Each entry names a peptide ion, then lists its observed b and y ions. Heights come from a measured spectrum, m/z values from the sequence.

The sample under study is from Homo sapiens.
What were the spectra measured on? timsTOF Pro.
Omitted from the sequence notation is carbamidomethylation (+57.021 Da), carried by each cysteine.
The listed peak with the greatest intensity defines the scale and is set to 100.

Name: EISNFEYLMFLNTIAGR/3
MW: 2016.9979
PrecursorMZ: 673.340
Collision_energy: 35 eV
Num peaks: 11
303.178 88 y3
416.262 86 y4
517.309 77 y5
591.277 31 b5
631.352 100 y6
720.320 72 b6
744.436 59 y7
883.383 56 b7
891.505 25 y8
996.467 37 b8
1022.545 59 y9

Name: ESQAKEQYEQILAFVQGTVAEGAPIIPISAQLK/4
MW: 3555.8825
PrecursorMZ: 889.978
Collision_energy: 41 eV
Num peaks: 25
378.734 78 y7++
459.293 50 y4
540.345 49 y10++
546.325 39 y5
604.374 11 y12++
611.273 74 b10++
659.409 39 y6
667.815 46 b11++
724.357 65 b12++
756.461 100 y7
759.875 73 b13++
801.374 5 b7
833.410 36 b14++
869.545 43 y8
882.944 59 b15++
964.437 37 b8
982.630 23 y9
1020.080 33 y20++
1079.682 78 y10
1093.480 48 b9
1150.719 25 y11
1175.582 23 b21++
1207.741 12 y12
1221.538 37 b10
1407.821 24 y14

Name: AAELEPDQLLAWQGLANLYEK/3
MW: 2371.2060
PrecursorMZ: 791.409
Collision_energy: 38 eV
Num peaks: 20
272.124 70 b3
385.208 69 b4
439.219 52 y3
454.248 69 y8++
514.251 81 b5
552.303 64 y4
666.346 83 y5
726.330 26 b7
737.383 100 y6
850.467 83 y7
854.389 68 b8
907.488 87 y8
929.989 90 y16++
967.473 56 b9
994.510 41 y17++
1035.547 44 y9
1080.557 76 b10
1151.594 45 b11
1221.626 39 y10
1292.663 53 y11

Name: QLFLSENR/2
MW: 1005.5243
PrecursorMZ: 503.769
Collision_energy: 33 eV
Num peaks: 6
289.162 25 y2
389.218 31 b3
505.237 47 y4
618.321 66 y5
765.389 100 y6
878.473 15 y7

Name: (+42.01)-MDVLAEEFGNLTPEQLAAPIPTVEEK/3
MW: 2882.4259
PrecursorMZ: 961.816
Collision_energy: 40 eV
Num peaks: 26
289.085 44 b2
388.154 100 b3
405.198 43 y3
456.755 32 y8++
501.238 57 b4
572.275 42 b5
648.364 27 y12++
701.317 27 b6
702.367 40 y6
761.412 75 y14++
811.935 37 y15++
815.451 26 y7
830.360 28 b7
912.504 37 y8
925.499 25 y17++
977.428 28 b8
983.541 28 y9
1054.578 45 y10
1092.065 51 y20++
1156.586 38 y21++
1167.662 9 y11
1192.105 36 y22++
1248.647 33 y23++
1261.577 34 b11
1295.721 30 y12
1362.625 17 b12

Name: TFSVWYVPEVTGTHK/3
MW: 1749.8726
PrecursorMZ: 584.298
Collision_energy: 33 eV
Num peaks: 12
249.123 38 b2
385.219 49 y3
434.730 100 y8++
442.241 6 y4
543.289 67 y5
621.303 33 b5
642.357 57 y6
771.400 13 y7
784.366 28 b6
868.452 64 y8
967.521 36 y9
1130.584 23 y10

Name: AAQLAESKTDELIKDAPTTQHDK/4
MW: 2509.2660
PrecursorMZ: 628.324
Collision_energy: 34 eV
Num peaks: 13
262.140 77 y2
271.140 62 b3
399.199 68 y3
570.786 56 y10++
628.305 29 y5
683.870 100 y12++
729.353 7 y6
826.405 42 y7
856.429 56 y15++
897.442 56 y8
963.992 54 y17++
1012.469 63 y9
1498.811 26 b14